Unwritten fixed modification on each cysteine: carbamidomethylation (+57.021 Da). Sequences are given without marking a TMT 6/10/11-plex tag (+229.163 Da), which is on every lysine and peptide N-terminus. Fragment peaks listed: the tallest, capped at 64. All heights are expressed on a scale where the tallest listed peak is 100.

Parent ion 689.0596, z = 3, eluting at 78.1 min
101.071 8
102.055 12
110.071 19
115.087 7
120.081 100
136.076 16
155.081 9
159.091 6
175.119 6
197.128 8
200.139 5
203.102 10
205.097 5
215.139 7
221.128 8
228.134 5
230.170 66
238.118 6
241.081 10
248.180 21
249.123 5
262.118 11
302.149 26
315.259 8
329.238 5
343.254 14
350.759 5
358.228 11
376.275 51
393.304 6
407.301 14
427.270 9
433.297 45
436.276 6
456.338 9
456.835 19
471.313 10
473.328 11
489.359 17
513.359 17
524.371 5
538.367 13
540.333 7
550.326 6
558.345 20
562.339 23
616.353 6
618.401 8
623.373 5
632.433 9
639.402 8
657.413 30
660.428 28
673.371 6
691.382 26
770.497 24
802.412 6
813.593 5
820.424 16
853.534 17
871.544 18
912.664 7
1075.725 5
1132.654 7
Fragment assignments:
m/z 101.071: immonium Q
m/z 102.055: immonium E
m/z 120.081: immonium F
m/z 197.128: int(LT-H2O)
m/z 200.139: int(NL-CO)
m/z 215.139: int(LT)
m/z 221.128: int(TF-CO)
m/z 228.134: int(NL)
m/z 230.170: intact tag
m/z 249.123: int(TF)
m/z 262.118: int(FN)
m/z 358.228: b1
m/z 376.275: y1
m/z 433.297: y2
m/z 471.313: b2
m/z 540.333: b3-H2O
m/z 558.345: b3
m/z 562.339: y3
m/z 639.402: b4-H2O
m/z 657.413: b4
m/z 673.371: y4-H2O
m/z 691.382: y4
m/z 770.497: b5
m/z 802.412: y5-H2O
m/z 820.424: y5
m/z 853.534: b6-H2O
m/z 871.544: b6
m/z 1132.654: b8
Interpretation: QISVLTFNLEEEGK (0.99)
Chemical formula: C87[13C]8H155N19[15N]2O29
Calculated mass: 2064.1509 Da
Explained intensity: 60%
Bond coverage: 12 of 13
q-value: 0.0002
Species: Oreochromis niloticus
Observed mass: 2064.157 Da

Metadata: Origin (species): Oreochromis niloticus niloticus. Nile tilapia were infected with a virulent Streptococcus agalactiae strain (HN016) or its attenuated passage-derived strain (YM001), alongside uninfected controls, to study how the pathogen causes acute meningitis. Host tissues were analysed by TMT-labelled quantitative proteomics with high-pH peptide fractionation. Sample conditions: fraction: 10. Protease: trypsin. Instrument = Q Exactive; fragmentation = HCD.